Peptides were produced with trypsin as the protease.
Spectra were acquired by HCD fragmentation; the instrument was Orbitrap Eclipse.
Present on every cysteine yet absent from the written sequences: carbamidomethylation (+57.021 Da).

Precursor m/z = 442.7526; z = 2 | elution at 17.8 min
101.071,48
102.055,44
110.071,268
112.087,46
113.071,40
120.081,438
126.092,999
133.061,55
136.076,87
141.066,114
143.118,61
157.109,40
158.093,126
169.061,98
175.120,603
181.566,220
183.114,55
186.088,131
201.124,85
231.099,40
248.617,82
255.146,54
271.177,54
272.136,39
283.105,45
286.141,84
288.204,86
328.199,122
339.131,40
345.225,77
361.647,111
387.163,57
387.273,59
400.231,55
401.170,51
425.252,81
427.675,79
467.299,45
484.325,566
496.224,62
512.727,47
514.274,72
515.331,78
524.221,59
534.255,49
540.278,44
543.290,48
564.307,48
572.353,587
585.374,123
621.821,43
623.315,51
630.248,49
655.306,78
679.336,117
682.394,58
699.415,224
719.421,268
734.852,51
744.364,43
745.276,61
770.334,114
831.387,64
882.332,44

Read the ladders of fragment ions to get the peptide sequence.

A neutral mass of 883.491 Da follows from the precursor at m/z 442.7526 with charge 2+.

y fragments, read from the C-terminus, starting with one water and one proton (19.018):
y1 175.120: +156.102 = R
y2 288.204: +113.084 = L/I
y3 387.273: +99.069 = V
y4 484.325: +97.052 = P
y5 585.374: +101.049 = T
y6 699.415: +114.041 = N
Difference between MH+ and the last y ion: 185.08 = a gap that could be A + N, or G + Q

Result: <gap 185.08>NTPVLR, incomplete where a mass is shown. Any L could be I.

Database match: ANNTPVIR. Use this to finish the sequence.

185.08: AN, 185.080 by calculation
The peptide's calculated mass is 883.488 Da.

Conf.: confident, 99%
What each peak is:
ion	m/z
Imm-R-NH3	112.087
y(1)-H2O	157.109
a(2)	158.093
b(2)-NH3	169.061
y(1)	175.120
b(2)	186.088
y(2)-NH3	271.177
a(3)	272.136
b(3)-NH3	283.105
y(2)	288.204
y(3)	387.273
y(4)-NH3	467.299
y(4)	484.325
y(5)	585.374
y(6)-NH3	682.394
y(6)	699.415